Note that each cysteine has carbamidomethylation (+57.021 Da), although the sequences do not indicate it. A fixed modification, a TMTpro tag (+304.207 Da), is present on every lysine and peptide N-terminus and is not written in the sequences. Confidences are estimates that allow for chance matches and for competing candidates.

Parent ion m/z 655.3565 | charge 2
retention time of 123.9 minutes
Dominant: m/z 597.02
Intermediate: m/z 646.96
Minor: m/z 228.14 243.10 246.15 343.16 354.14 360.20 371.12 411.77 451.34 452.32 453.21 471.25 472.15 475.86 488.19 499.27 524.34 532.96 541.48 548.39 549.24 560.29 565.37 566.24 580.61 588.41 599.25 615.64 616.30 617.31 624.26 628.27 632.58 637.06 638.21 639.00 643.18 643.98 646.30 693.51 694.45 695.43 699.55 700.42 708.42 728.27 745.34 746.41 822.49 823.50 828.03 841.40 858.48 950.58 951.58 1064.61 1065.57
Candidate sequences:
1. FLEQQNQV [almost certain]
PTMs: only the fixed ones | Formula: C52[13C]7H93N13[15N]2O18 | Calculated mass: 1308.6999 Da | Matched intensity: 33% | Bond coverage: 6 of 7 | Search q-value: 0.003 | Precursor neutral mass: 1308.698 Da
Peak labels: 360.20 y3, 452.32 b1, 453.21 b1 isotope, 471.25 y4-NH3, 488.19 y4, 548.39 b2-NH3, 565.37 b2, 566.24 b2 isotope, 599.25 y5-NH3, 616.30 y5, 617.31 y5 isotope, 646.30 precursor-H2O^2+, 694.45 b3, 695.43 b3 isotope, 745.34 y6, 746.41 y6 isotope, 822.49 b4, 823.50 b4 isotope, 858.48 y7, 950.58 b5, 951.58 b5 isotope, 1064.61 b6, 1065.57 b6 isotope

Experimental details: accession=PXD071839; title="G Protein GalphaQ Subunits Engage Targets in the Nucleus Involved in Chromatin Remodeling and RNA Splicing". The analysed material came from Homo sapiens. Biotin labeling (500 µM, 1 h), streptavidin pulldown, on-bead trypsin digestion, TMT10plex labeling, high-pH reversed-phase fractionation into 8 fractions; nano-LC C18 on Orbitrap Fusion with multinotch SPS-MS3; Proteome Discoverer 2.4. The sample: strain: HEK293A; material: cells; extract: streptavidin pulldown of biotinylated proteins; multiplexed conditions: Galphaq(Q209L)-TurboID, Galphaq(wild type)-TurboID, TurboID-CaaX control. The protease used was trypsin. Tandem mass spectra were obtained on Orbitrap Fusion by means of CID fragmentation. The fragment scans are low resolution (about ±0.5 m/z).